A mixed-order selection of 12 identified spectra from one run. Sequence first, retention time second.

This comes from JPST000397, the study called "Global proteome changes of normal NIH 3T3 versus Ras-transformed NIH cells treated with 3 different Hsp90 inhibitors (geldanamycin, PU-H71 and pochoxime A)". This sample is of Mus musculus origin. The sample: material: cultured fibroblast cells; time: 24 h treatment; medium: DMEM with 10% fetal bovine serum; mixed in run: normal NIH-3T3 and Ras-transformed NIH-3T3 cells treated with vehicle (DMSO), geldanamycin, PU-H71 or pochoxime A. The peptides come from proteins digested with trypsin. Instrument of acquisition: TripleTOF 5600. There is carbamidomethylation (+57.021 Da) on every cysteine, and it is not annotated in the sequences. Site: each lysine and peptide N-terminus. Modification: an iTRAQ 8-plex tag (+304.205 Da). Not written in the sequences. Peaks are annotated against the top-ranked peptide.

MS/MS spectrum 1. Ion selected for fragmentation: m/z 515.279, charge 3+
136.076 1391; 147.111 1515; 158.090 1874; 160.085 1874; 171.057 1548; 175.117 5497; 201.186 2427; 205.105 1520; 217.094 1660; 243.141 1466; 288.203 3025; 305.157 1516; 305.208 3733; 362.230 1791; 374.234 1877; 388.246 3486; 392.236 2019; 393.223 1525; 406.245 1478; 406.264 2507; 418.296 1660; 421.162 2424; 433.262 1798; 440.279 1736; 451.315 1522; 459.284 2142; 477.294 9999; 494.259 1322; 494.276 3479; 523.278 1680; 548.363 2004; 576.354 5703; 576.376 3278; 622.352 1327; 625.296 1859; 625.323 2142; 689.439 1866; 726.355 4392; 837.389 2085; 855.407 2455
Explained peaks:
477.294	b2
175.117	y1
726.355	y6
494.276	y4
576.376	b3
406.264	b1
855.407	y7
459.284	b2-H2O
625.323	y5
837.389	y7-H2O
548.363	a3
158.090	y1-NH3
689.439	b4
393.223	y3
305.157	y2-NH3
Likeliest peptide: TAVLETMTAFR
Probability: 0.90
Eluted at 43.9 min

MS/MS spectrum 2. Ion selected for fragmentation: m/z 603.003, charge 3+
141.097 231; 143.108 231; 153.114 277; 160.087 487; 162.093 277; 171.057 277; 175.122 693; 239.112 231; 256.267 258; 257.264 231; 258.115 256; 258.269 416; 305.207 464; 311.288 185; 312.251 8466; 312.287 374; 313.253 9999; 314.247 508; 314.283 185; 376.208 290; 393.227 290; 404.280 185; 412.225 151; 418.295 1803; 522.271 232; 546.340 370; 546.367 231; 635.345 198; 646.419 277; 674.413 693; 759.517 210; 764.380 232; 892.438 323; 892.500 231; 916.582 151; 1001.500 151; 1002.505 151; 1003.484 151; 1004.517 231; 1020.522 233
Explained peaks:
418.295	b1
175.122	y1
674.413	b3
892.438	y7
393.227	y3
646.419	a3
1020.522	y8
522.271	y4
764.380	y6
635.345	y5
1002.505	y8-H2O
1003.484	y8-NH3
Likeliest peptide: LQQLQQELEAFR
Probability: 0.99
Eluted at 51.4 min

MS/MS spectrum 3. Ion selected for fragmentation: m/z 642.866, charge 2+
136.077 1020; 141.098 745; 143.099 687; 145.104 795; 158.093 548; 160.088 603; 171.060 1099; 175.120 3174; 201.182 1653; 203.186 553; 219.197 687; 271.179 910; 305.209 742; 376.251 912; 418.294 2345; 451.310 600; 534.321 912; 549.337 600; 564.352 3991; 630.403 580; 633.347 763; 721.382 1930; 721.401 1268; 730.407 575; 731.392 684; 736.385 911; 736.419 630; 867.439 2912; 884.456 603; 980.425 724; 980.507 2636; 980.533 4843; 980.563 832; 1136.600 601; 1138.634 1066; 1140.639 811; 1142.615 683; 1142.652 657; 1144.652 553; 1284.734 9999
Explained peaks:
1284.734	p
564.352	y4
175.120	y1
867.439	y7
418.294	b1
721.382	b4
136.077	imm Y
736.385	y6
271.179	y2-NH3
884.456	b5
549.337	b2
158.093	y1-NH3
Likeliest peptide: LMGDYLLR
Probability: 0.99
Eluted at 39.1 min

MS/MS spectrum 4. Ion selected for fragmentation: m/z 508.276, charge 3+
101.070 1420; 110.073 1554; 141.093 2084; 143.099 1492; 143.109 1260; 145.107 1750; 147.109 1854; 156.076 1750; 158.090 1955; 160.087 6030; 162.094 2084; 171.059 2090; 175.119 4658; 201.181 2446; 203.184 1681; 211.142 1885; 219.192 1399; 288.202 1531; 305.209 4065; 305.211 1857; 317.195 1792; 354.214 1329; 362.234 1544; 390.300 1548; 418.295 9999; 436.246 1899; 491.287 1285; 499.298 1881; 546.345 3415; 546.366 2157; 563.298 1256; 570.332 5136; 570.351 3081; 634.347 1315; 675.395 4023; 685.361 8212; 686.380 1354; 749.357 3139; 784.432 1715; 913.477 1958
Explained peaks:
418.295	b1
685.361	y6-CH4SO
570.332	y5-CH4SO
175.119	y1
675.395	b3
749.357	y6
158.090	y1-NH3
499.298	y4-CH4SO
305.211	cleaved tag
784.432	y7-CH4SO
390.300	a1
288.202	y2
101.070	imm Q
563.298	y4
Likeliest peptide: IQEVDAQM(+15.99)LR
Probability: 0.99
Eluted at 25.2 min

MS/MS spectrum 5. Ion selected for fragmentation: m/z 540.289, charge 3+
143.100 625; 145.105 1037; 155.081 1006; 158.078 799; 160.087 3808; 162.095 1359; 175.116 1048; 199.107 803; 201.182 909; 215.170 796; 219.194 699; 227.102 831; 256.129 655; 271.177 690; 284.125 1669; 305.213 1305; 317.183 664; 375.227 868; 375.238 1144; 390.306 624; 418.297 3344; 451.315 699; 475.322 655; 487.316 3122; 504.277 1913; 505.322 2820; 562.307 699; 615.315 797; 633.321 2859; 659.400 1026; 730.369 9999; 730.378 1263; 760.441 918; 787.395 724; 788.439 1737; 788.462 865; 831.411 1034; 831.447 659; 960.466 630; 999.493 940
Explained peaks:
730.369	y6
418.297	b1
487.316	b2-H2O
633.321	y5
505.322	b2
504.277	y4
788.439	b5
284.125	PGE internal
305.213	cleaved tag
375.238	y3
175.116	y1
831.411	y7
659.400	b4
155.081	PG internal
999.493	y9-H2O
227.102	PE internal
199.107	TP internal
615.315	y5-H2O
271.177	y2-NH3
960.466	y8
390.306	a1
Likeliest peptide: LSPGETPEESLR
Probability: 0.99
Eluted at 23.4 min

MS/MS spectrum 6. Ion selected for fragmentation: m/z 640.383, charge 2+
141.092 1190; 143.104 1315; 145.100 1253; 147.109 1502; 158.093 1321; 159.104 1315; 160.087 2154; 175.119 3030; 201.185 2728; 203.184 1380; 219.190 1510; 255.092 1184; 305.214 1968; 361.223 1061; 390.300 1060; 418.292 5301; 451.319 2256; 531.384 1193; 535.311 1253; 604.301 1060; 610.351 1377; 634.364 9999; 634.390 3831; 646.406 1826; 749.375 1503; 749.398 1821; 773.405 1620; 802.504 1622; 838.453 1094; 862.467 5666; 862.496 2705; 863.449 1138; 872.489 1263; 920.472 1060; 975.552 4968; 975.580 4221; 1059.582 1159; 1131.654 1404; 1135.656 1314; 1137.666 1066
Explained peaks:
634.364	y6
862.467	y8
418.292	b1
175.119	y1
305.214	cleaved tag
646.406	b3
749.398	y7
802.504	b5
158.093	y1-NH3
531.384	b2
390.300	a1
Likeliest peptide: ILDVGFVGR
Probability: 0.99
Eluted at 40.2 min

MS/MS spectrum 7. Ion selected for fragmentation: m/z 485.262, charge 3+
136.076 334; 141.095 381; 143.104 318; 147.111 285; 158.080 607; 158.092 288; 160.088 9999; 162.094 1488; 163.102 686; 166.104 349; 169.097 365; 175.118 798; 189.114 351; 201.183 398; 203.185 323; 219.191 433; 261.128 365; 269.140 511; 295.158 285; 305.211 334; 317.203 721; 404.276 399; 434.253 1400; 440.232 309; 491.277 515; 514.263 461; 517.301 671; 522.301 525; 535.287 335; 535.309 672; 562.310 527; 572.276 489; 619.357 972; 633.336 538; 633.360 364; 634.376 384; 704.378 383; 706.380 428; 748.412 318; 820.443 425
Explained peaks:
434.253	b1
619.357	y5
175.118	y1
535.309	b2
517.301	b2-H2O
522.301	y4
706.380	y6
820.443	y7
634.376	b3
305.211	cleaved tag
136.076	imm Y
748.412	b4
158.092	y1-NH3
Likeliest peptide: ETVNSPAIYR
Probability: 0.90
Eluted at 18.3 min

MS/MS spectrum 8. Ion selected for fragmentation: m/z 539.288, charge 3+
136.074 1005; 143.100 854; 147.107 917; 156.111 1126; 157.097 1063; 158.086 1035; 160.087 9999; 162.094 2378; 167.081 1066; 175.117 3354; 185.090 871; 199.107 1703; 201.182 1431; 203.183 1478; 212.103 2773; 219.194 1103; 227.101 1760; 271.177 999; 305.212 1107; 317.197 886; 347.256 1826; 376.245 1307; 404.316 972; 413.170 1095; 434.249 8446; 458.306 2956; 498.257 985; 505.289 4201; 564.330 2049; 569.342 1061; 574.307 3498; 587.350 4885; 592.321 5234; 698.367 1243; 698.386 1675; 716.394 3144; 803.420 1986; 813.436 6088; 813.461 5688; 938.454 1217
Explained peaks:
434.249	b1
813.436	y7
592.321	b3
587.350	y5
505.289	b2
574.307	b3-H2O
175.117	y1
716.394	y6
458.306	y4
212.103	PN internal
564.330	a3
803.420	b5
227.101	PE internal
199.107	PE-CO internal
698.386	y6-H2O
305.212	cleaved tag
167.081	SP-H2O internal
157.097	SP-CO internal
569.342	y5-H2O
271.177	y2-NH3
185.090	SP internal
Likeliest peptide: EASPNPEEGIIR
Probability: 0.99
Eluted at 20.7 min

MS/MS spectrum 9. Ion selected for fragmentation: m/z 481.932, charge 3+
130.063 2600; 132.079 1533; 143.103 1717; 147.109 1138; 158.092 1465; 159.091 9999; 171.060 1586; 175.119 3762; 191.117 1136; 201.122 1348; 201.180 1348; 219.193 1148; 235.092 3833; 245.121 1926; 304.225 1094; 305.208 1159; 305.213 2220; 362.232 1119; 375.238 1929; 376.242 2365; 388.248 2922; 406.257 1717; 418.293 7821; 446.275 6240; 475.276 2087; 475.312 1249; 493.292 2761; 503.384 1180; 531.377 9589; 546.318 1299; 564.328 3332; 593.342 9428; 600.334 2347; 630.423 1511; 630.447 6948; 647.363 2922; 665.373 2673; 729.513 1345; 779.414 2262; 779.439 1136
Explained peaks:
159.091	imm W
593.342	y5
446.275	y4
175.119	y1
564.328	b3
647.363	b4-H2O
493.292	b2
665.373	b4
779.414	y6
305.213	cleaved tag
475.276	b2-H2O
375.238	y3
245.121	y2-NH3
406.257	b1
158.092	y1-NH3
201.122	LS internal
546.318	b3-H2O
Likeliest peptide: TSATWFALSR
Probability: 0.99
Eluted at 35.1 min

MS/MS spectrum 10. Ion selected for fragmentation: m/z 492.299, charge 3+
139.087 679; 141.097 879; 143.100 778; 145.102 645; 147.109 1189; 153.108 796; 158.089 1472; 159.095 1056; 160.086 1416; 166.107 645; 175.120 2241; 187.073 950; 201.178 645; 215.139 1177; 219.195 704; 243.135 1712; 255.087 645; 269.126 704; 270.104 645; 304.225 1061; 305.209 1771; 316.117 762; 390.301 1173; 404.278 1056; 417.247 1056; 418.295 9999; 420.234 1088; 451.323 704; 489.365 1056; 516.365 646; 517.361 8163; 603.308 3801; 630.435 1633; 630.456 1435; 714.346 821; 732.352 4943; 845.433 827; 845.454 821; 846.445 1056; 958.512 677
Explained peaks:
418.295	b1
517.361	b2
732.352	y6
603.308	y5
175.120	y1
305.209	cleaved tag
243.135	LE internal
158.089	y1-NH3
630.456	b3
215.139	LE-CO internal
390.301	a1
489.365	a2
417.247	y3
187.073	EG internal
845.433	y7
714.346	y6-H2O
958.512	y8
Likeliest peptide: LVILEGELER
Probability: 0.90
Eluted at 47.1 min

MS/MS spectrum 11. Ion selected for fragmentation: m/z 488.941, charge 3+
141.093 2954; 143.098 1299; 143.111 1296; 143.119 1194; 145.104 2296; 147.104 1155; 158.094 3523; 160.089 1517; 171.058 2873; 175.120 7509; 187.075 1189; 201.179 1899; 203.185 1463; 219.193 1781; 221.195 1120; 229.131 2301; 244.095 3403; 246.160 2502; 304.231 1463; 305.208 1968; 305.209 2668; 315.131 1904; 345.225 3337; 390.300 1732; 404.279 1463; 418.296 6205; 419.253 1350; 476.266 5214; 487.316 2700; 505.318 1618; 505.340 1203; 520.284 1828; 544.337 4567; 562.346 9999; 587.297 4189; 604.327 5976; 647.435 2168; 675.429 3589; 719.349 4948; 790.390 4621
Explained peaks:
562.346	b3
175.120	y1
418.296	b1
604.327	y5
476.266	y4
719.349	y6
790.390	y7
544.337	b3-H2O
587.297	y5-NH3
675.429	b4
158.094	y1-NH3
244.095	DQ internal
345.225	y3
487.316	b2-H2O
246.160	y2
229.131	y2-NH3
315.131	ADQ internal
390.300	a1
Likeliest peptide: LSGLADQMVAR
Probability: 0.99
Eluted at 36.1 min

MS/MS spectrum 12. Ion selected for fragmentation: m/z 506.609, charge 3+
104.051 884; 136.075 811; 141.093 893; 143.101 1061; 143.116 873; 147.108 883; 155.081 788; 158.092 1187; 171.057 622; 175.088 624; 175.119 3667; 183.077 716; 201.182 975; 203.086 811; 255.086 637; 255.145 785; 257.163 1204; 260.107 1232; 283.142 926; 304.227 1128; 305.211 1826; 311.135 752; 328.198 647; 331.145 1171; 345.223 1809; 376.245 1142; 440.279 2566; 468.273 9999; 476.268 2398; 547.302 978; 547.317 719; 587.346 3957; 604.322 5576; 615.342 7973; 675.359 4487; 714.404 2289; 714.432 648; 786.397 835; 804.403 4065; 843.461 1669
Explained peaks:
468.273	b1
615.342	b2
604.322	y6
675.359	y7
804.403	y8
587.346	a2
175.119	y1
440.279	a1
476.268	y4
714.404	b3
305.211	cleaved tag
345.223	y3
843.461	b4
260.107	GAM internal
257.163	y2-NH3
158.092	y1-NH3
331.145	AGAM internal
547.302	y5
104.051	imm M
786.397	y8-H2O
136.075	imm Y
203.086	AM internal
328.198	y3-NH3
175.088	AM-CO internal
Likeliest peptide: YFVEAGAMAVR
Probability: 0.99
Eluted at 35.0 min